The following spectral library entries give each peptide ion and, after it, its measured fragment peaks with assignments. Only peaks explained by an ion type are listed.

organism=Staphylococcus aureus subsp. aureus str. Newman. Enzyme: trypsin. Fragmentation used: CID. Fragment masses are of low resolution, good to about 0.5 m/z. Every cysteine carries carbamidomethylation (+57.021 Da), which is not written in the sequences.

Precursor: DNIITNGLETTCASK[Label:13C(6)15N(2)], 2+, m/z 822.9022
{343.22, 25} (b_3)
{456.22, 20} (b_4 or y_4-NH3)
{473.35, 15} (y_4)
{539.41, 4} (b_5-H2O)
{540.38, 8} (b_5-NH3)
{557.44, 11} (b_5)
{574.41, 14} (y_5)
{651.91, 9} (y_12(2+))
{653.53, 7} (b_6-H2O)
{671.47, 5} (b_6)
{675.40, 35} (y_6)
{699.59, 9} (y_13-H2O(2+))
{708.47, 13} (y_13(2+))
{711.55, 14} (b_7-NH3)
{804.53, 86} (y_7)
{805.53, 32} (y_7 iso1)
{841.53, 8} (b_8)
{917.58, 13} (y_8)
{953.65, 7} (b_9-NH3)
{970.55, 15} (b_9)
{974.58, 51} (y_9)
{1053.55, 5} (b_10-H2O)
{1071.70, 11} (b_10)
{1088.51, 53} (y_10)
{1154.63, 9} (b_11-H2O)
{1172.68, 23} (b_11)
{1189.66, 100} (y_11)
{1190.59, 5} (y_11 iso1)
{1284.75, 4} (y_12-H2O)
{1285.79, 9} (y_12-NH3)
{1302.78, 44} (y_12)
{1403.75, 5} (b_13)
{1490.87, 4} (b_14)
P(correct): 0.99

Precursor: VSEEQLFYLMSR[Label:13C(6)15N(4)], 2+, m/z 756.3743
{272.11, 10} (y_2)
{298.15, 3} (b_3-H2O)
{403.17, 25} (y_3)
{445.21, 6} (b_4)
{516.32, 45} (y_4)
{555.32, 5} (b_5-H2O)
{573.22, 9} (b_5)
{658.39, 4} (a_6)
{663.46, 7} (y_10(2+))
{668.34, 11} (b_6-H2O)
{679.40, 81} (y_5)
{686.34, 26} (b_6)
{747.43, 3} (p-H2O(2+))
{815.54, 8} (b_7-H2O)
{826.47, 100} (y_6)
{833.43, 26} (b_7)
{939.54, 54} (y_7)
{978.49, 6} (b_8-H2O)
{996.47, 21} (b_8)
{1067.64, 33} (y_8)
{1091.61, 6} (b_9-H2O)
{1109.55, 23} (b_9)
{1196.71, 17} (y_9)
{1240.55, 15} (b_10)
{1325.71, 9} (y_10)
{1412.83, 3} (y_11)
P(correct): 0.99